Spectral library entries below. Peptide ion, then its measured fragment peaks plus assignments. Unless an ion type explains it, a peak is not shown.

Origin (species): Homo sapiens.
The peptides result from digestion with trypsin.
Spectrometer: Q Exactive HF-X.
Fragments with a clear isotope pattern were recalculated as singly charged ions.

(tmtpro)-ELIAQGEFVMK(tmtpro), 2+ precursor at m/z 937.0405
120.081 15 Imm-F
305.214 44 intact tag
406.263 20 a1
434.258 100 b1
451.321 87 y1
519.348 18 a2
547.342 99 b2
582.362 59 y2
632.432 17 a3
660.427 86 b3
681.430 26 y3
731.464 49 b4
828.499 25 y4
859.523 35 b5
916.544 14 b6
1014.563 38 y6
1045.586 42 b7
1142.623 14 y7
1192.656 33 b8
1213.659 29 y8
1291.724 23 b9
1873.088 33 precursor
Probability correct: 99%